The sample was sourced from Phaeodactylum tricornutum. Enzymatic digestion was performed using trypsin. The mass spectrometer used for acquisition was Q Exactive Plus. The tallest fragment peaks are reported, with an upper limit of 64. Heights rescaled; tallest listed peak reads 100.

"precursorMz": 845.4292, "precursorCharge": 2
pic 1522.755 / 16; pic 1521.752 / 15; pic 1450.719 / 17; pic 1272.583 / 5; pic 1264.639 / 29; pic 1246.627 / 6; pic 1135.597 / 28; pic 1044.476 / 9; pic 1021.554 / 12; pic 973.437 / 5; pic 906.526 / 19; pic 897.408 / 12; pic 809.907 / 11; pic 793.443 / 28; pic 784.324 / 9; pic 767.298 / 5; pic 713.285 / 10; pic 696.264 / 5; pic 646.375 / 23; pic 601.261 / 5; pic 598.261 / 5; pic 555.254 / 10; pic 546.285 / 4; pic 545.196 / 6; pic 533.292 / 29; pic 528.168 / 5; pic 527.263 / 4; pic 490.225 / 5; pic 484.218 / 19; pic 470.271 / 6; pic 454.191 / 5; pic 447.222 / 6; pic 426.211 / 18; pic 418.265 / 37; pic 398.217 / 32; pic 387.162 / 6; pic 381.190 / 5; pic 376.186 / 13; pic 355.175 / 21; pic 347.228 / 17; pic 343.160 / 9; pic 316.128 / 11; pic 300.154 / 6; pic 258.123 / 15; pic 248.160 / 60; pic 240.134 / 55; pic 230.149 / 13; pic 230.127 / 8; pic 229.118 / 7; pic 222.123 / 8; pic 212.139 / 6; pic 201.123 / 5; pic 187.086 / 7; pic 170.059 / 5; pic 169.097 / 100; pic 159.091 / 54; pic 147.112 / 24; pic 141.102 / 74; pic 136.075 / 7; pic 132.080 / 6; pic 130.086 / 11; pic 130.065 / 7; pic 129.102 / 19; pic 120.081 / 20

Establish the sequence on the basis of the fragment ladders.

The precursor sits at m/z 845.4292 with charge 2+, so the neutral mass is 1688.844 Da.

y ions in order from the C-terminus, measured from water plus a proton (19.018):
y1 147.112: +128.094 = K
y2 248.160: +101.048 = T
y3 347.228: +99.068 = V
y4 418.265: +71.037 = A
y5 533.292: +115.027 = D
y6 646.375: +113.083 = L/I
y7 793.443: +147.068 = F
y8 906.526: +113.083 = L/I
y9 1021.554: +115.028 = D
y10 1135.597: +114.043 = N
y11 1264.639: +129.042 = E
y12 1450.719: +186.080 = W
y13 1521.752: +71.033 = A
How far from the last y ion to MH+? 168.10 = a gap that may be A + P (this step gives no order)

We read the b series from the N-terminus, starting from a proton (1.007):
b2 169.097: +168.090 = a gap that may be A + P (this step gives no order)
b3 240.134: +71.037 = A
b4 426.211: +186.077 = W
b5 555.254: +129.043 = E
b7 784.324: +229.070 = a gap that may be D + N (this step gives no order)
b8 897.408: +113.084 = L/I
b9 1044.476: +147.068 = F
b11 1272.583: +228.107 = a gap that may be D + L/I, or E + V, or M + P (this step gives no order)

What the steps support is <gap 168.090>AWENDLFLDAVTK; they leave the rest open. Mass does not tell L from I, so L stands for either.

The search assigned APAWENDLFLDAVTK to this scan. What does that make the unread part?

AP accounts for the 168.090 gap (calc. 168.090).
Peptide mass: 1688.841 Da (calculated).

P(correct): 99%
Peak annotations:
y1 147.112
y2 248.160
y3 347.228
y4 418.265
y5 533.292
y6 646.375
y7 793.443
y8 906.526
y9 1021.554
y10 1135.597
y11 1264.639
y12 1450.719
y13 1521.752
y14^2 809.907
b2 169.097
b3 240.134
b4 426.211
b5 555.254
b7 784.324
b8 897.408
b9 1044.476
b11 1272.583
y1-H2O 129.102
y1-NH3 130.086
y2-H2O 230.149
y11-H2O 1246.627
b3-H2O 222.123
b7-NH3 767.298
a2 141.102
a3 212.139
a4 398.217
a5 527.263
VT internal 201.123
DL internal 229.118
AW-CO internal 230.127
AW internal 258.123
LDA internal 300.154
WE internal 316.128
NDL internal 343.160
PAW internal 355.175
DLF internal 376.186
AWE internal 387.162
FLDA internal 447.222
PAWE internal 484.218
NDLF internal 490.225
WEND internal 545.196
PAWEN internal 598.261
PAWEND internal 713.285
imm(F) 120.081
imm(W) 159.091
y13 iso1 1522.755